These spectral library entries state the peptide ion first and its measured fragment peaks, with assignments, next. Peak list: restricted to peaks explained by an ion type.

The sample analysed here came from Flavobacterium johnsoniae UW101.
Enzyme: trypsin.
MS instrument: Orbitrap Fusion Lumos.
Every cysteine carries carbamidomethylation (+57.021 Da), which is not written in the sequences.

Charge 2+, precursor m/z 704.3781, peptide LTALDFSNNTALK
1009.495/1.00 y(9)
268.165/0.75 b(3)-H2O
197.128/0.63 b(2)-H2O
894.468/0.46 y(8)
747.400/0.43 y(7)
1193.615/0.32 y(11)
1122.578/0.31 y(10)
187.144/0.30 a(2)
215.139/0.24 b(2)
286.176/0.19 b(3)
157.133/0.15 internal AL-CO
173.092/0.13 internal TA
660.368/0.11 y(6)
147.113/0.10 y(1)
300.155/0.09 internal ALD
992.472/0.09 y(9)-NH3
331.234/0.08 y(3)
991.489/0.07 y(9)-H2O
260.197/0.07 y(2)
1294.663/0.07 y(12)
185.128/0.06 internal AL
235.108/0.06 internal FS
546.324/0.06 y(5)
432.283/0.06 y(4)
229.119/0.06 internal LD
145.097/0.06 internal TA-CO
661.359/0.06 b(6)
129.102/0.05 y(1)-H2O
130.086/0.04 y(1)-NH3
643.344/0.04 b(6)-H2O
730.375/0.04 b(7)-H2O
514.287/0.03 b(5)
263.102/0.03 internal DF
877.445/0.03 y(8)-NH3
Confidence in the match: 99%

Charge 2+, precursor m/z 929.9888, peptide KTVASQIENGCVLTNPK
244.165/1.00 y(2)
1131.550/0.49 y(10)
358.209/0.41 y(3)
1245.629/0.37 y(11) isotope
1244.630/0.35 y(11)
888.461/0.35 y(8)
1459.722/0.35 y(13)
572.341/0.32 y(5)
459.257/0.31 y(4)
1002.502/0.27 y(9)
1531.758/0.25 y(14) isotope
728.432/0.24 b(7)
341.182/0.22 y(3)-NH3
1530.755/0.21 y(14)
226.155/0.20 y(2)-H2O
1373.693/0.19 y(12) isotope
400.256/0.17 b(4)
857.473/0.17 b(8)
921.481/0.16 precursor-NH3++
615.347/0.16 b(6)
1287.638/0.16 b(12)
1615.808/0.15 b(15)
216.098/0.15 internal SQ
1372.696/0.15 y(12)
700.437/0.14 a(7)
442.230/0.13 y(4)-NH3
1114.523/0.12 y(10)-NH3
1401.721/0.12 b(13) isotope
201.123/0.11 internal TV
1400.715/0.11 b(13)
1188.566/0.11 b(11)
597.337/0.10 b(6)-H2O
382.246/0.10 b(4)-H2O
329.218/0.10 b(3)
671.409/0.09 y(6)
1355.672/0.09 y(12)-NH3
230.150/0.09 b(2)
173.128/0.09 internal TV-CO
372.260/0.08 a(4)
1171.544/0.08 b(11)-NH3
272.160/0.08 internal TVA
287.135/0.08 internal ASQ
710.422/0.08 b(7)-H2O
1501.778/0.07 b(14)
Confidence in the match: 99%

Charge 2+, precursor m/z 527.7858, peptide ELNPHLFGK
698.396/1.00 y(6)
215.138/0.95 a(2)
601.344/0.43 y(5)
464.285/0.38 y(4)
351.202/0.34 y(3)
812.438/0.34 y(7)
204.133/0.32 y(2)
349.702/0.30 y(6)++
235.118/0.28 internal PH
518.781/0.26 precursor-H2O++
225.122/0.23 b(2)-H2O
243.133/0.22 b(2)
147.112/0.20 y(1)
339.165/0.20 b(3)-H2O
301.176/0.20 y(5)++
110.071/0.19 imm(H)
573.276/0.19 b(5)-H2O
129.102/0.19 y(1)-H2O
348.202/0.15 internal PHL
251.150/0.14 internal HL
686.360/0.13 b(6)-H2O
102.054/0.12 a(1)
398.213/0.11 y(7)-NH3++
406.723/0.11 y(7)++
130.086/0.09 y(1)-NH3
207.124/0.08 internal PH-CO
120.080/0.08 imm(F)
186.123/0.08 y(2)-H2O
462.245/0.08 internal LNPH
833.427/0.07 b(7)-H2O
495.269/0.07 internal PHLF
228.133/0.06 internal LN
349.161/0.06 internal NPH
795.416/0.06 y(7)-NH3
552.290/0.05 internal PHLFG
Confidence in the match: 99%

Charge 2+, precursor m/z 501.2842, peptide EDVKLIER
530.329/1.00 y(4)
658.423/0.55 y(5)
417.245/0.42 y(3)
492.279/0.38 precursor-H2O++
329.715/0.33 y(5)++
245.076/0.31 b(2)
175.118/0.29 y(1)
379.250/0.23 y(6)++
513.303/0.19 y(4)-NH3
567.313/0.16 b(5)-H2O
436.763/0.15 y(7)++
227.066/0.15 b(2)-H2O
228.170/0.14 internal VK
757.495/0.13 y(6)
304.161/0.11 y(2)
102.054/0.07 a(1)
217.081/0.06 a(2)
Confidence in the match: 99%